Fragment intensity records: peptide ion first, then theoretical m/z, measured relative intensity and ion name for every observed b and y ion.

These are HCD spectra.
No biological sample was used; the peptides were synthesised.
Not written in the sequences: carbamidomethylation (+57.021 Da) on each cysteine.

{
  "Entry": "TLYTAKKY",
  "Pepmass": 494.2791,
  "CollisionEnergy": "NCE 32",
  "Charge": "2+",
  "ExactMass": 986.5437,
  "msms": {"182.081": [280, "y1"], "215.139": [629, "b2"], "305.682": [30, "y5^2"], "310.176": [320, "y2"], "378.202": [90, "b3"], "387.213": [160, "y6^2"], "438.271": [160, "y3"], "443.755": [70, "y7^2"], "509.308": [190, "y4"], "610.356": [440, "y5"], "773.419": [999, "y6"], "886.503": [40, "y7"]}
}

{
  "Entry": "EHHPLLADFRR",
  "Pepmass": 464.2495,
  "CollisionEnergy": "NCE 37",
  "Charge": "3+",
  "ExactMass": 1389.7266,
  "msms": {"175.119": [759, "y1"], "239.648": [879, "y3^2"], "267.109": [509, "b2"], "389.222": [80, "y6^2"], "404.168": [170, "b3"], "445.764": [150, "y7^2"], "478.288": [160, "y3"], "494.290": [999, "y8^2"], "664.353": [50, "y5"], "777.437": [60, "y6"]}
}

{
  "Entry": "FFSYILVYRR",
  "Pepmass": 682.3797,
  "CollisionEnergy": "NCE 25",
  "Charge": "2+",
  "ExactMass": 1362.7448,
  "msms": {"175.119": [999, "y1"], "295.144": [400, "b2"], "331.220": [50, "y2"], "353.722": [50, "y5^2"], "382.176": [260, "b3"], "410.264": [80, "y6^2"], "491.795": [110, "y7^2"], "494.283": [180, "y3"], "535.311": [260, "y8^2"], "545.239": [140, "b4"], "593.352": [160, "y4"], "608.846": [90, "y9^2"], "658.324": [130, "b5"], "706.436": [350, "y5"], "819.520": [120, "y6"], "982.583": [50, "y7"], "1069.615": [130, "y8"], "1189.641": [609, "b9"]}
}

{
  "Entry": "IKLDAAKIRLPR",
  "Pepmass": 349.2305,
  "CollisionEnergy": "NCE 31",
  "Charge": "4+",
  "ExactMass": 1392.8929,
  "msms": {"175.119": [90, "y1"], "242.186": [20, "b2"], "271.182": [10, "y4^2"], "272.172": [40, "y2"], "285.196": [20, "y7^3"], "308.875": [50, "y8^3"], "327.724": [90, "y5^2"], "347.217": [20, "y9^3"], "384.912": [30, "y10^3"], "385.256": [50, "y3"], "391.772": [180, "y6^2"], "427.290": [220, "y7^2"], "427.610": [150, "y11^3"], "462.809": [609, "y8^2"], "470.297": [10, "b4"], "520.322": [999, "y9^2"], "541.357": [10, "y4"], "576.864": [729, "y10^2"]}
}

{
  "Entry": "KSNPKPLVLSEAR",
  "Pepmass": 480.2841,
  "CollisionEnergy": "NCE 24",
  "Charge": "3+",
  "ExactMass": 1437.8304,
  "msms": {"175.119": [40, "y1"], "216.134": [50, "b2"], "231.619": [20, "y4^2"], "246.156": [270, "y2"], "278.166": [70, "b5^2"], "288.161": [120, "y5^2"], "326.692": [80, "b6^2"], "330.177": [160, "b3"], "337.695": [20, "y6^2"], "375.199": [120, "y3"], "383.235": [250, "b7^2"], "427.230": [60, "b4"], "432.769": [420, "b8^2"], "442.764": [340, "y8^2"], "462.231": [829, "y4"], "489.311": [240, "b9^2"], "506.811": [30, "y9^2"], "532.827": [30, "b10^2"], "555.325": [360, "b5"], "575.315": [999, "y5"], "597.348": [100, "b11^2"], "612.359": [160, "y11^2"], "655.875": [749, "y12^2"], "674.383": [420, "y6"], "765.462": [70, "b7"], "787.467": [90, "y7"], "864.530": [90, "b8"], "884.520": [420, "y8"]}
}

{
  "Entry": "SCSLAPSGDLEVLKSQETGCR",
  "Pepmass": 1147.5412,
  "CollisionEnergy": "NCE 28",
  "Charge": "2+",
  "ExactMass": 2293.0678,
  "msms": {"175.119": [30, "y1"], "248.070": [60, "b2"], "335.102": [100, "b3"], "448.186": [80, "b4"], "493.219": [50, "y4"], "519.223": [100, "b5"], "616.276": [30, "b6"], "622.261": [40, "y5"], "710.367": [30, "y12^2"], "750.320": [40, "y6"], "837.352": [240, "y7"], "888.433": [999, "y16^2"], "923.952": [340, "y17^2"], "965.447": [190, "y8"], "980.494": [80, "y18^2"], "1024.010": [120, "y19^2"], "1078.531": [190, "y9"], "1117.483": [30, "b11"], "1177.599": [90, "y10"], "1216.551": [20, "b12"], "1306.642": [90, "y11"], "1419.726": [120, "y12"], "1534.753": [40, "y13"], "1591.774": [60, "y14"], "1678.807": [40, "y15"], "1775.859": [719, "y16"], "1801.864": [20, "b17"], "1846.896": [100, "y17"], "1959.933": [20, "b19"]}
}

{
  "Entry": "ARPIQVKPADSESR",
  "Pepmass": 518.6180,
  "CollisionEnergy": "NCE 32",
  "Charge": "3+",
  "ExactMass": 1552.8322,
  "msms": {"175.119": [20, "y1"], "228.146": [50, "b2"], "262.151": [120, "y2"], "283.674": [80, "b5^2"], "333.208": [10, "b6^2"], "381.175": [380, "y7^2"], "391.194": [10, "y3"], "438.282": [80, "b4"], "445.222": [50, "y8^2"], "445.782": [40, "b8^2"], "478.226": [130, "y4"], "481.301": [10, "b9^2"], "538.814": [20, "b10^2"], "566.341": [280, "b5"], "593.253": [120, "y5"], "646.852": [30, "b12^2"], "663.854": [30, "y12^2"], "664.290": [130, "y6"], "665.409": [410, "b6"], "761.342": [999, "y7"], "793.504": [240, "b7"], "889.437": [50, "y8"], "988.506": [10, "y9"]}
}

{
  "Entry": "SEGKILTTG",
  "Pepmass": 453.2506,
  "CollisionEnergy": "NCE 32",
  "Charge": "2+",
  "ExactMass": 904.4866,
  "msms": {"177.087": [999, "y2"], "217.082": [759, "b2"], "274.103": [60, "b3"], "278.135": [100, "y3"], "365.211": [60, "b7^2"], "391.219": [40, "y4"], "402.198": [130, "b4"], "504.303": [20, "y5"], "515.282": [310, "b5"], "628.366": [260, "b6"], "632.398": [50, "y6"], "689.419": [519, "y7"], "729.414": [230, "b7"], "818.462": [20, "y8"]}
}

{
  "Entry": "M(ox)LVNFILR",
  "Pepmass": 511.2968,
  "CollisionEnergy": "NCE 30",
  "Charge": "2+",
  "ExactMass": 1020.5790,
  "msms": {"175.119": [150, "y1"], "261.127": [280, "b2"], "288.203": [130, "y2"], "360.195": [270, "b3"], "401.287": [110, "y3"], "548.355": [180, "y4"], "662.398": [839, "y5"], "761.467": [999, "y6"], "874.551": [150, "y7"]}
}

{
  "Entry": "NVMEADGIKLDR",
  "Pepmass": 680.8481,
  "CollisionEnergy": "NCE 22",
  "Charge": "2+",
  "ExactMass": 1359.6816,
  "msms": {"175.119": [230, "y1"], "214.119": [549, "b2"], "290.146": [80, "y2"], "345.159": [220, "b3"], "403.230": [90, "y3"], "444.251": [60, "y8^2"], "474.202": [220, "b4"], "508.772": [90, "y9^2"], "531.325": [170, "y4"], "545.239": [80, "b5"], "574.292": [999, "y10^2"], "623.827": [170, "y11^2"], "660.266": [190, "b6"], "701.430": [500, "y6"], "816.457": [240, "y7"], "830.371": [60, "b8"], "887.495": [420, "y8"], "958.466": [20, "b9"], "1016.537": [460, "y9"], "1147.578": [729, "y10"], "1186.577": [180, "b11"]}
}

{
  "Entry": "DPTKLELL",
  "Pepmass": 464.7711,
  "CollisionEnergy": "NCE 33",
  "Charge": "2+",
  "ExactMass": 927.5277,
  "msms": {"132.102": [999, "y1"], "213.087": [170, "b2"], "245.186": [290, "y2"], "314.135": [170, "b3"], "342.682": [80, "b6^2"], "399.224": [40, "b7^2"], "407.258": [230, "y7^2"], "442.230": [150, "b4"], "555.314": [180, "b5"], "615.408": [120, "y5"], "684.356": [749, "b6"], "716.455": [260, "y6"], "797.440": [280, "b7"], "813.508": [40, "y7"]}
}

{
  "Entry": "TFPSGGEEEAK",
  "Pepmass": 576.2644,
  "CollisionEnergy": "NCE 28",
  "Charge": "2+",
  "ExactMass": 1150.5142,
  "msms": {"218.150": [30, "y2"], "249.123": [90, "b2"], "452.206": [999, "y9^2"], "525.741": [20, "y10^2"], "719.321": [80, "y7"], "806.353": [120, "y8"], "903.405": [450, "y9"]}
}

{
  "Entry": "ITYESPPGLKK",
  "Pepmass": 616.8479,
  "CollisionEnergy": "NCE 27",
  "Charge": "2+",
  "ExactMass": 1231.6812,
  "msms": {"147.113": [60, "y1"], "215.139": [430, "b2"], "275.208": [60, "y2"], "320.213": [10, "y6^2"], "363.729": [30, "y7^2"], "378.202": [40, "b3"], "428.250": [20, "y8^2"], "445.313": [30, "y4"], "507.245": [90, "b4"], "509.782": [689, "y9^2"], "542.366": [100, "y5"], "560.306": [599, "y10^2"], "594.277": [40, "b5"], "639.419": [719, "y6"], "726.451": [829, "y7"], "845.404": [20, "b8"], "855.493": [539, "y8"], "958.488": [40, "b9"], "1018.557": [999, "y9"], "1086.583": [10, "b10"], "1119.604": [270, "y10"]}
}